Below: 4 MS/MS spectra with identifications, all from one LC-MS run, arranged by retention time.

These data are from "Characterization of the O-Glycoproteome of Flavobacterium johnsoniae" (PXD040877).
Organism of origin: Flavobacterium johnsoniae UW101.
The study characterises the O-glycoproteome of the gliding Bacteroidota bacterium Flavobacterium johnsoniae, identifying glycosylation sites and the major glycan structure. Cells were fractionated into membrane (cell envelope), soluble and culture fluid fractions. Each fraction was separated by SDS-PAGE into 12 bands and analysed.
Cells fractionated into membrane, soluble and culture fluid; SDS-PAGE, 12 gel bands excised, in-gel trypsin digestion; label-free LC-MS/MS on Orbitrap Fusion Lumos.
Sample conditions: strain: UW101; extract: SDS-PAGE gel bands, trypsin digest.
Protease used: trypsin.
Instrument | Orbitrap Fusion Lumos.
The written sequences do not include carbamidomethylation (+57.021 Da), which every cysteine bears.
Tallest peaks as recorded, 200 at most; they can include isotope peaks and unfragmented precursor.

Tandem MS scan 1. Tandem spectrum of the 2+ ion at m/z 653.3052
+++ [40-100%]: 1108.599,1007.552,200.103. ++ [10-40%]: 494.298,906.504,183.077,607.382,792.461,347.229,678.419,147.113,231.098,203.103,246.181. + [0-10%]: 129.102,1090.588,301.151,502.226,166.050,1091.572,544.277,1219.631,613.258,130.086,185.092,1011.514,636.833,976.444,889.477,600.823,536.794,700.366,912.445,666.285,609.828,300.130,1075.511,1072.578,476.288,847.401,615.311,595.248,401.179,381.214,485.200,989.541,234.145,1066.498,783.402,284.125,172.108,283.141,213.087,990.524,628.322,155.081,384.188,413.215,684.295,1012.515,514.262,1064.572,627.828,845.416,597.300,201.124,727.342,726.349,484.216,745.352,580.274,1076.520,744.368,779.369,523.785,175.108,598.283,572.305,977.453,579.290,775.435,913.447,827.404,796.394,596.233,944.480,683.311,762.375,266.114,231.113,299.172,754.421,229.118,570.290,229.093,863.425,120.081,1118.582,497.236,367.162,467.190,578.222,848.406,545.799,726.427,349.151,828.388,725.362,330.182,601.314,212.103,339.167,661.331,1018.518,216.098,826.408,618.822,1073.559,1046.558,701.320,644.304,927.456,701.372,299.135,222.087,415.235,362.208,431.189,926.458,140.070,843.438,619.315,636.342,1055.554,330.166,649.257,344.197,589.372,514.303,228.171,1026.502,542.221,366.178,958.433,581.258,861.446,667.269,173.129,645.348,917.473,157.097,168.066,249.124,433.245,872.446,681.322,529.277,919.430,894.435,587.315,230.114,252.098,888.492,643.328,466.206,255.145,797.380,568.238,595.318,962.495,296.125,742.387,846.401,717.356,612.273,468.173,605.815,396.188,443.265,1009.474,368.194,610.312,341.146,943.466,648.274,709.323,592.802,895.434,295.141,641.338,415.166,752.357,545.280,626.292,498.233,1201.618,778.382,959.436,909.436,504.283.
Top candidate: TEVEM(+15.99)GVYFSK
How sure: 0.90
Runners-up: -
Peak assignments:
| m/z | ion |
|---|---|
| 120.081 | imm. F |
| 129.102 | y(1)-18 |
| 130.086 | y(1)-17 |
| 147.113 | y(1) |
| 203.103 | a(2) |
| 213.087 | b(2)-18 |
| 231.098 | b(2) |
| 234.145 | y(2) |
| 330.166 | b(3) |
| 381.214 | y(3) |
| 544.277 | y(4) |
| 545.280 | y(4) 13C |
| 644.304 | precursor-18^2 |
| 700.366 | y(6) |
| 701.372 | y(6) 13C |
| 783.402 | y(7)-64 |
| 847.401 | y(7) |
| 848.406 | y(7) 13C |
| 912.445 | y(8)-64 |
| 913.447 | y(8)-64 13C |
| 958.433 | y(8)-18 |
| 959.436 | y(8)-18 13C |
| 976.444 | y(8) |
| 977.453 | y(8) 13C |
| 1011.514 | y(9)-64 |
| 1012.515 | y(9)-64 13C |
| 1075.511 | y(9) |
| 1076.520 | y(9) 13C |

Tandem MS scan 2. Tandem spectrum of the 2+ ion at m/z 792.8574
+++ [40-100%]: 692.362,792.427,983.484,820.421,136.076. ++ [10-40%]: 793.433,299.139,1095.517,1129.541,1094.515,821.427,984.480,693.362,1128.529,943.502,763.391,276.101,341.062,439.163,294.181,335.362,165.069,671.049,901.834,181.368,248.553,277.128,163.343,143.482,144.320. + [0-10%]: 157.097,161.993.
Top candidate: YYM(+15.99)QYGAPATEFK
How sure: 0.90
Runners-up: -
Peak assignments:
| m/z | ion |
|---|---|
| 136.076 | imm. Y |
| 276.101 | int(M(+15.99)Q) |
| 294.181 | y(2) |
| 299.139 | a(2) |
| 439.163 | int(YM(+15.99)Q) |
| 692.362 | y(6) |
| 693.362 | y(6) 13C |
| 820.421 | y(8) |
| 821.427 | y(8) 13C |
| 983.484 | y(9) |
| 984.480 | y(9) 13C |
| 1094.515 | y(10)-17 |
| 1095.517 | y(10)-17 13C |

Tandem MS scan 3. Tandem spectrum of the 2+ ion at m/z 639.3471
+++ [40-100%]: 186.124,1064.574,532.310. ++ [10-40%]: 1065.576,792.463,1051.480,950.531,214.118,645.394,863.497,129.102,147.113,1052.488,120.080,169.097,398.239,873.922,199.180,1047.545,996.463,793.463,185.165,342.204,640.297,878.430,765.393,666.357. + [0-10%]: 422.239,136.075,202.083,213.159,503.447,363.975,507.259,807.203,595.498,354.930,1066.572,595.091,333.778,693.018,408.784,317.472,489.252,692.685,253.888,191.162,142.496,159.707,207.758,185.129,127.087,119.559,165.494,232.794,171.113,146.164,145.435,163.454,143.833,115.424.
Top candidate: NVNSAFIGTNLK
How sure: 0.99
Runners-up: -
Peak assignments:
| m/z | ion |
|---|---|
| 120.080 | imm. F |
| 129.102 | y(1)-18 |
| 147.113 | y(1) |
| 171.113 | int(IG) |
| 186.124 | a(2) |
| 202.083 | int(NS) |
| 214.118 | b(2) |
| 532.310 | y(5) |
| 645.394 | y(6) |
| 792.463 | y(7) |
| 793.463 | y(7) 13C |
| 863.497 | y(8) |
| 950.531 | y(9) |
| 1047.545 | y(10)-17 |
| 1064.574 | y(10) |
| 1065.576 | y(10) 13C |
| 1066.572 | y(10) 13C2 |

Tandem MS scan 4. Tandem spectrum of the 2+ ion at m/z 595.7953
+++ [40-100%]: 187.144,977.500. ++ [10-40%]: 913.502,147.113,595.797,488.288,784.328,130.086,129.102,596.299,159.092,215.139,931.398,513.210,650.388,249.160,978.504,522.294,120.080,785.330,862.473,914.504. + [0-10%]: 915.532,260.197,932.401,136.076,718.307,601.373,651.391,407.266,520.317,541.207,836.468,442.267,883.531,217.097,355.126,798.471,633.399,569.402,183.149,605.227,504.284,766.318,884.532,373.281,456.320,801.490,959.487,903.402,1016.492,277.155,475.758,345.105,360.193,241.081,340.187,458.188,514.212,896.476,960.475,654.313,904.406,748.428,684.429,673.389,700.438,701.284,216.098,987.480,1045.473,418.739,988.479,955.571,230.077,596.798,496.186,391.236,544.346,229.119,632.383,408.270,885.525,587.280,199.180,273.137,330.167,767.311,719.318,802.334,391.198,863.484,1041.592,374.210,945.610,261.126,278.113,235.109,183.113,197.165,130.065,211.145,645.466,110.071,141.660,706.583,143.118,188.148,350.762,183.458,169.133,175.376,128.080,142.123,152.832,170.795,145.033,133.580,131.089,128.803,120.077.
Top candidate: (-17.03)-QENWKDFIK
How sure: 0.99
Runners-up: -
Peak assignments:
| m/z | ion |
|---|---|
| 120.080 | imm. F |
| 129.102 | y(1)-18 |
| 130.086 | y(1)-17 |
| 131.089 | y(1)-17 13C |
| 147.113 | y(1) |
| 159.092 | imm. W |
| 241.081 | b(2) |
| 260.197 | y(2) |
| 355.126 | b(3) |
| 391.198 | int(KDF) |
| 407.266 | y(3) |
| 408.270 | y(3) 13C |
| 418.739 | y(6)^2 |
| 475.758 | y(7)^2 |
| 504.284 | y(4)-18 |
| 513.210 | a(4) |
| 514.212 | a(4) 13C |
| 522.294 | y(4) |
| 541.207 | b(4) |
| 587.280 | precursor-17^2 |
| 595.797 | precursor^2 |
| 596.299 | precursor^2 13C |
| 596.798 | precursor^2 13C2 |
| 632.383 | y(5)-18 |
| 650.388 | y(5) |
| 651.391 | y(5) 13C |
| 766.318 | b(6)-18 |
| 784.328 | b(6) |
| 785.330 | b(6) 13C |
| 836.468 | y(6) |
| 903.402 | a(7) |
| 904.406 | a(7) 13C |
| 931.398 | b(7) |
| 932.401 | b(7) 13C |